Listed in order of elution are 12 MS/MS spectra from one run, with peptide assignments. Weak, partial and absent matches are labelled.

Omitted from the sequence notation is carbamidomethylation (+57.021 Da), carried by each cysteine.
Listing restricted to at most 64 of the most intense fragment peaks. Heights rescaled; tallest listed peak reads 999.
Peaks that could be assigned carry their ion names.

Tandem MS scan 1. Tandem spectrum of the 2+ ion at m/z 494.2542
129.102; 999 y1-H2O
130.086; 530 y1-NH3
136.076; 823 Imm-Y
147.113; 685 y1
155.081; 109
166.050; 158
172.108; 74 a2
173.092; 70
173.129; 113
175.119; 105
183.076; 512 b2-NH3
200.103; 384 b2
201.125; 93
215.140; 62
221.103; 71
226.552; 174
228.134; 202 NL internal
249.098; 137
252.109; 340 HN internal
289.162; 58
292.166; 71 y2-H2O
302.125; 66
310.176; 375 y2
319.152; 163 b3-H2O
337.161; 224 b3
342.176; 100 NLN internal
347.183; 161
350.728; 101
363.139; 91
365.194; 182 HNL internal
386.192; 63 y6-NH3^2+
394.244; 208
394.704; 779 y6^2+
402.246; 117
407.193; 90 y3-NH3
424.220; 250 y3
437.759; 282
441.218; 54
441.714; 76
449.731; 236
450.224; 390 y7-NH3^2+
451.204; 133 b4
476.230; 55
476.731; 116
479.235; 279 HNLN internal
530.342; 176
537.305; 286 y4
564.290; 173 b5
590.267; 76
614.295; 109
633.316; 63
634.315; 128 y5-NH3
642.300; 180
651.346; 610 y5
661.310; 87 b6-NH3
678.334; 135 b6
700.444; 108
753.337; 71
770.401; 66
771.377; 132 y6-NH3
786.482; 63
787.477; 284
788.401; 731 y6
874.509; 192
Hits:
1. AQHNLNYK (almost certain, 99%)
PTMs: none; Calculated mass: 986.4934 Da; Error: +0.5 ppm; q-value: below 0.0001; Protein: Fructose-1,6-bisphosphatase (Ferpe_1596, H9UDR2); Peptide ends: one end was not made by the enzyme; Order not shown by the fragments: A1-Q2

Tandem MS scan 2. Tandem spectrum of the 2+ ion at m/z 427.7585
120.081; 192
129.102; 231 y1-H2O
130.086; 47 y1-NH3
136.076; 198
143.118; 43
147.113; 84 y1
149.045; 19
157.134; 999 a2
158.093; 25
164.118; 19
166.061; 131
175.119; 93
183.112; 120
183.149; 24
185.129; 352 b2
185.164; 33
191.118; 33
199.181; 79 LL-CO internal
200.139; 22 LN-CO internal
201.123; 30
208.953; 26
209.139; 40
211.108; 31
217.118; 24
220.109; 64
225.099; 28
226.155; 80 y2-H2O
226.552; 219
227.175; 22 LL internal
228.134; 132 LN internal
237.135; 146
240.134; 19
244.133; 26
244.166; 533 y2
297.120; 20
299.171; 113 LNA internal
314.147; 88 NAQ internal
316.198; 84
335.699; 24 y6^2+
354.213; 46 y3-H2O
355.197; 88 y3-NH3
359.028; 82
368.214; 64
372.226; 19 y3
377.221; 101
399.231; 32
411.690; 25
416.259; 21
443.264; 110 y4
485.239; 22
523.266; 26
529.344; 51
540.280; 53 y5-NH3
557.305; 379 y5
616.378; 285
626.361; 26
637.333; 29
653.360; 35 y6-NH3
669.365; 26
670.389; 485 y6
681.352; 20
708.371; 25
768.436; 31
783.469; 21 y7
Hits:
1. ALLNAQPK (almost certain, 99%)
PTMs: none; Calculated mass: 853.5022 Da; Error: +0.3 ppm; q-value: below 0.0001; Protein: M18 family aminopeptidase (Ferpe_0782, H9UBK6); Peptide ends: one end was not made by the enzyme; Order not shown by the fragments: none

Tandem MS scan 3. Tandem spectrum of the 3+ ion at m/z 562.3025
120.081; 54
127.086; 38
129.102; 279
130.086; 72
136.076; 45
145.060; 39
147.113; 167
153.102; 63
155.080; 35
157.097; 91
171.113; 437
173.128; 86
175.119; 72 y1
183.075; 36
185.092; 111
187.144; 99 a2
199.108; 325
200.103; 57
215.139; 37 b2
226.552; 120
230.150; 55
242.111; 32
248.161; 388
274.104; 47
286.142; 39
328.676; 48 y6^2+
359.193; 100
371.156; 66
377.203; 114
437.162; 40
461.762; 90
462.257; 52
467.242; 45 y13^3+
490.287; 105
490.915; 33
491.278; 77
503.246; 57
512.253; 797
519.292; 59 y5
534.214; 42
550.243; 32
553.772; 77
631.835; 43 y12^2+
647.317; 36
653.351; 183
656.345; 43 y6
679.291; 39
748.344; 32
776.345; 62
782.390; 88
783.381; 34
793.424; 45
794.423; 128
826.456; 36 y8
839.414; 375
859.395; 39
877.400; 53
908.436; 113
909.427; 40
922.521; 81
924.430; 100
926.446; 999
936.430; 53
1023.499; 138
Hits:
1. TLAHELGHGLHGSLSR (about even, 55%)

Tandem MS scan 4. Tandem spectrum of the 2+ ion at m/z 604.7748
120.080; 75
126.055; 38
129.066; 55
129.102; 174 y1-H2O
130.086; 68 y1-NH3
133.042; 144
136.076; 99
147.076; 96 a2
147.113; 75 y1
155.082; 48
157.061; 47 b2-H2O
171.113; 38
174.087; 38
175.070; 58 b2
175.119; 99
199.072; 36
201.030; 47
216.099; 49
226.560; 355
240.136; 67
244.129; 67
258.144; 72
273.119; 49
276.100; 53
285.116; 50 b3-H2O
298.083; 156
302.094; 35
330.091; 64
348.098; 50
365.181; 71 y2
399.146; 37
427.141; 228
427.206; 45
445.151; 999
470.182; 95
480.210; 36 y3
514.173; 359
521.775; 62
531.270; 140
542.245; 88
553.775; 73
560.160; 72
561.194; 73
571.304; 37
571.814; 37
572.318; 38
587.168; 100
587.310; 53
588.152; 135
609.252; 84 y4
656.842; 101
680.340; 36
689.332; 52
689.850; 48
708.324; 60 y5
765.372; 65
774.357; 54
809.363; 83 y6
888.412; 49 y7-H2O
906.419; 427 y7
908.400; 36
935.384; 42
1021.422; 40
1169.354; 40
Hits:
1. SSQPTVEDW[Dioxidation]K (highly likely, 90%)
PTMs: dioxidation on W9; Calculated mass: 1207.5357 Da; Error: -0.5 ppm; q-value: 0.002; Protein: EDD domain protein, DegV family (Ferpe_0426, H9UAM3); Order not shown by the fragments: none

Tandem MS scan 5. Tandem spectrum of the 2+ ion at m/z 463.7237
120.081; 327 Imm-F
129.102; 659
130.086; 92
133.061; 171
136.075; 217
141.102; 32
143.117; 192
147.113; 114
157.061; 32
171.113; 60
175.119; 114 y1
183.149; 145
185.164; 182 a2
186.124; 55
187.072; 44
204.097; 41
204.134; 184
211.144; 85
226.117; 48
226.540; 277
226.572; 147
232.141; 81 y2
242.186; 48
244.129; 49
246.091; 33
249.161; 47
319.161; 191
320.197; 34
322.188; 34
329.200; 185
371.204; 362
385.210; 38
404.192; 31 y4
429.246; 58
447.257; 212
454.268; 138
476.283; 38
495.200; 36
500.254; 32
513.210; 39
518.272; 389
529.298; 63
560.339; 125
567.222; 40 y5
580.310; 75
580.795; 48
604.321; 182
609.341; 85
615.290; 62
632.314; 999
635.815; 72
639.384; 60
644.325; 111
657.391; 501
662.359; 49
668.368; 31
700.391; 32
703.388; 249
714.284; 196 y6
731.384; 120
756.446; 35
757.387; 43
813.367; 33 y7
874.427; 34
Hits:
1. LVFM[Dioxidation]GDGR (about even, 40%)

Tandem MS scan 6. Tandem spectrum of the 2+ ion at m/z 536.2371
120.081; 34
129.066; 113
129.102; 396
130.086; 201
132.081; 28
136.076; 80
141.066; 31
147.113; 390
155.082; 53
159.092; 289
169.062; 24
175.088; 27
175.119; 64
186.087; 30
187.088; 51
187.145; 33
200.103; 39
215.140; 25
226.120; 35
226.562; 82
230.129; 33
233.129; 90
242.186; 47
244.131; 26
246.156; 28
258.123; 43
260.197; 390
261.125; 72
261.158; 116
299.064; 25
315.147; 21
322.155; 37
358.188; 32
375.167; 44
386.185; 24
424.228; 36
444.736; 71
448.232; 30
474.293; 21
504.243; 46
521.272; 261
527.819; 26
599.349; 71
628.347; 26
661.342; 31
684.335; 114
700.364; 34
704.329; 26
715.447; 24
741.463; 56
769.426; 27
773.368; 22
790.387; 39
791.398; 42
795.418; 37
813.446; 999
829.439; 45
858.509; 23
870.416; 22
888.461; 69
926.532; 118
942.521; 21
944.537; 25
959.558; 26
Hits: no confident match

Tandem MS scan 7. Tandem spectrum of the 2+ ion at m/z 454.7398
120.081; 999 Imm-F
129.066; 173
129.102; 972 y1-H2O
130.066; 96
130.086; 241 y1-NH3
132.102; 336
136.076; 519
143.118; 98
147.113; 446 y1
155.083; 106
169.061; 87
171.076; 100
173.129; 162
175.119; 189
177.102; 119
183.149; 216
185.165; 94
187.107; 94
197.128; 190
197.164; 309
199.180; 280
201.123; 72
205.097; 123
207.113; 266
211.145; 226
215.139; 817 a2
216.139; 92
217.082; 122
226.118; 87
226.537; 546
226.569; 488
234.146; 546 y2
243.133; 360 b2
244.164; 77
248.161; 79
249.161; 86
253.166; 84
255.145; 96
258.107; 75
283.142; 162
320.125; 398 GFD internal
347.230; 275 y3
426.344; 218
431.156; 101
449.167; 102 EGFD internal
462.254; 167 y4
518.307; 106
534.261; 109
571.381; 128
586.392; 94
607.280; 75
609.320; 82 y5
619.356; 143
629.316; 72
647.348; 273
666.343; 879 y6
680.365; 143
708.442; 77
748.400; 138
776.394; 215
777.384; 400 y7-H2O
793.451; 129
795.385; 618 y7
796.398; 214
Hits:
1. IEGFDLSK (almost certain, 99%)
PTMs: none; Calculated mass: 907.4651 Da; Error: -0.1 ppm; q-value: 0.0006; Protein: Dihydrolipoyl dehydrogenase (Ferpe_0825, H9UBP8); Peptide ends: one end was not made by the enzyme; Order not shown by the fragments: none

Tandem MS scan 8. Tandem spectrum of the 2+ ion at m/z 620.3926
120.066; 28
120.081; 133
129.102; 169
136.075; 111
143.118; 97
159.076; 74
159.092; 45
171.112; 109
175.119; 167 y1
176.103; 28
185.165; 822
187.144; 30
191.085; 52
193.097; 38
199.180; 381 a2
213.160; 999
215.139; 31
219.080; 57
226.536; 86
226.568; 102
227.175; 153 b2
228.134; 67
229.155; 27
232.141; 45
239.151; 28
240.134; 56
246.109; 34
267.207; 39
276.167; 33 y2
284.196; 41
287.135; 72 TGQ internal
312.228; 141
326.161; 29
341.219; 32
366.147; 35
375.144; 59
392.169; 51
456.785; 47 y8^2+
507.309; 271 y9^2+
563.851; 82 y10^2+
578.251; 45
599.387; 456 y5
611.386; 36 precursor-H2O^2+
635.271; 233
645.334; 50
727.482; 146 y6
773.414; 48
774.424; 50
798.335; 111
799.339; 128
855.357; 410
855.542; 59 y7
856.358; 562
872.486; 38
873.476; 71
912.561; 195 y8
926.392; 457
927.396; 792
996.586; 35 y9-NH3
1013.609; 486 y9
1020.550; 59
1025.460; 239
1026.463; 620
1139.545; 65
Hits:
1. LITGQKPLITR (almost certain, 99%)
PTMs: none; Calculated mass: 1238.7711 Da; Error: -0.3 ppm; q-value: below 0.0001; Protein: Large ribosomal subunit protein uL5 (rplE, H9UD85); Peptide ends: one end was not made by the enzyme; Order not shown by the fragments: P7-I9

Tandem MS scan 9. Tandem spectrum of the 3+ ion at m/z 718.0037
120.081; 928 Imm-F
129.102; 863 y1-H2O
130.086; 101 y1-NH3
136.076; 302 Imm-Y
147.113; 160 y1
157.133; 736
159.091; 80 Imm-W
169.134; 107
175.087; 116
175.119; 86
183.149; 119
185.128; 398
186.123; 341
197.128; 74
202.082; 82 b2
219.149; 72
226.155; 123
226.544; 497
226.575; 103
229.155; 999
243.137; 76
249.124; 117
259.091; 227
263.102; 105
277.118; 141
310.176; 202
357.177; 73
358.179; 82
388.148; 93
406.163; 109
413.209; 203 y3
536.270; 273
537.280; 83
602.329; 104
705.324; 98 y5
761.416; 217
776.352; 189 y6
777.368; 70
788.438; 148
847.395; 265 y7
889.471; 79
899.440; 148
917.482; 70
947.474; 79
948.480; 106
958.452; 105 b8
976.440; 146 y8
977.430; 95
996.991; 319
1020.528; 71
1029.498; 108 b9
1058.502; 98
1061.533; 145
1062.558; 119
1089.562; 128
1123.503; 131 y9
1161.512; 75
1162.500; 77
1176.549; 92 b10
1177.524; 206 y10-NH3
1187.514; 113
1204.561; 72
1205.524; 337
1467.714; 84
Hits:
1. SNW[Oxidation]KSPLEAFEAAYEHEK (more likely than not, 65%)

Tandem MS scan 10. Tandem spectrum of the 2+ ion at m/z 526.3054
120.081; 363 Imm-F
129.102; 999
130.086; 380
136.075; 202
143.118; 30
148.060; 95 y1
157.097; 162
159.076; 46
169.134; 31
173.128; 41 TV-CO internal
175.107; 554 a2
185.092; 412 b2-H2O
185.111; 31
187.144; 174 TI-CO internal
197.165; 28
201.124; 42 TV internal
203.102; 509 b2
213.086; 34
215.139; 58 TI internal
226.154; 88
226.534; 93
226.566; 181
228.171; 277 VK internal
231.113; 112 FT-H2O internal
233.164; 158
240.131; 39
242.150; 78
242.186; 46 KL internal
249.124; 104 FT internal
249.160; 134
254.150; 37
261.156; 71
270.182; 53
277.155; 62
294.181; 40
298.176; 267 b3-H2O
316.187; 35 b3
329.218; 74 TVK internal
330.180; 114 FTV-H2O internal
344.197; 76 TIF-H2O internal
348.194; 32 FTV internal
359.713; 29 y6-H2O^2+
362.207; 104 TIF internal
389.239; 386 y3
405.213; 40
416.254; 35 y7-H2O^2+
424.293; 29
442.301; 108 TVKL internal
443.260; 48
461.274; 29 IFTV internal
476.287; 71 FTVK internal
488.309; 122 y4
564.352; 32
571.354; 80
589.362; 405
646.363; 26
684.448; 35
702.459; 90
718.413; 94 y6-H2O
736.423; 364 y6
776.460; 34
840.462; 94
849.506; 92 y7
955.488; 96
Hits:
1. TTIFTVKLE (almost certain, 99%)
PTMs: none; Calculated mass: 1050.5961 Da; Error: +0.1 ppm; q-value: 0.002; Protein: Endoribonuclease L-PSP, putative (Ferpe_0215, H9UA23); Peptide ends: one end was not made by the enzyme; Order not shown by the fragments: F4-T5, K7-L8

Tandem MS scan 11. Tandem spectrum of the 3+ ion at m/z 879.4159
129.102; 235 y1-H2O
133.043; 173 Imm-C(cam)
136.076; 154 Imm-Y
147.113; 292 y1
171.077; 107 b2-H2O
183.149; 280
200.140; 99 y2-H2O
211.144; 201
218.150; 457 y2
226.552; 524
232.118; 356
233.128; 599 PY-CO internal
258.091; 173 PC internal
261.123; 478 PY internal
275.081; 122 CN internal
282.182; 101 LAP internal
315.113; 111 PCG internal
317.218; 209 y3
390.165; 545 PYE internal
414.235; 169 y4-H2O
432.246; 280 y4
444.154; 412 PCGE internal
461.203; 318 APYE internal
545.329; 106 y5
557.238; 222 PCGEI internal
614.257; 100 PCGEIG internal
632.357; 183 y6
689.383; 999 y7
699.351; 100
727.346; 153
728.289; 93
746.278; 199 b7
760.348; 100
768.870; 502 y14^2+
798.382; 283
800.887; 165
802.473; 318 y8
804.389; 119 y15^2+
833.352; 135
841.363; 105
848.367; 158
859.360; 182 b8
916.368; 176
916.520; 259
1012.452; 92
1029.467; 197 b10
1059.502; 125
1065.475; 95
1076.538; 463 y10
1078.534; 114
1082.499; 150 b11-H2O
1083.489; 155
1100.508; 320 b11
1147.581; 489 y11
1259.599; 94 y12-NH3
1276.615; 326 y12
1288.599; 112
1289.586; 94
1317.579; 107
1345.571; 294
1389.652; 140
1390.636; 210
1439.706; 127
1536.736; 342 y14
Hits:
1. STNPCGEIGLAPYEACNLGSIDVAK (almost certain, 99%)
PTMs: only the fixed ones; Calculated mass: 2635.2258 Da; Error: +0.0 ppm; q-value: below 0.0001; Protein: Vitamin B12-dependent ribonucleotide reductase (Ferpe_0850, H9UBS3); Peptide ends: one end was not made by the enzyme; Order not shown by the fragments: S1-E7, G9-L10, P12-Y13, C16-N17

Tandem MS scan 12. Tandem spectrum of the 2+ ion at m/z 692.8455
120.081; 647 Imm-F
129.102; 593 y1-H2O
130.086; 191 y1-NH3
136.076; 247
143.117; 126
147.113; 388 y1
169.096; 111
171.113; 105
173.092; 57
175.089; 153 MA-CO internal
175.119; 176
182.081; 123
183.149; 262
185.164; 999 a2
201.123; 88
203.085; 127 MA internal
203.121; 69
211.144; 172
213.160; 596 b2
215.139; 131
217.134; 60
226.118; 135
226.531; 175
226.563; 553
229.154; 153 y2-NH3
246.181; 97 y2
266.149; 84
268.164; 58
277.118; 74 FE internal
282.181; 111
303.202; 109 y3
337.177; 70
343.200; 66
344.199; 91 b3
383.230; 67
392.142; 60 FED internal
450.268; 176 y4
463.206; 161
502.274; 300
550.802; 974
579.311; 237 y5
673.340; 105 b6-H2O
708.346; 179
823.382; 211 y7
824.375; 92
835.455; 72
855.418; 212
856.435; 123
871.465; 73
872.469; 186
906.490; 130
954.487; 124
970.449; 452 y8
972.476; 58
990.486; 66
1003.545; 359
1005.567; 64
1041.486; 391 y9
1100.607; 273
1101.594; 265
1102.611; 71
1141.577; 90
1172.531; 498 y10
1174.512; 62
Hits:
1. LVMAFEDEFGVK (almost certain, 99%)
PTMs: none; Calculated mass: 1383.6744 Da; Error: +1.4 ppm; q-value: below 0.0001; Protein: Acyl carrier protein (acpP, H9UBW2); Peptide ends: one end was not made by the enzyme; Order not shown by the fragments: L1-V2, E6-D7

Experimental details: Species sampled: Fervidobacterium pennivorans DSM 9078. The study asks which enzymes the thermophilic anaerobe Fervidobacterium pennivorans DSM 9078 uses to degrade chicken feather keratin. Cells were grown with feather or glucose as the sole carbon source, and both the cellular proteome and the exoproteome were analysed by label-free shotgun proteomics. Proteins were extracted by bead-beating, briefly run into SDS-PAGE as a single band, alkylated and digested with trypsin. Peptides were analysed on an Orbitrap Exploris 480 in data-dependent mode and quantified by spectral counting. Experimental condition: strain: DSM 9078; genome: CP003260. Peptides were produced with trypsin as the protease. Data acquired on Orbitrap Exploris 480.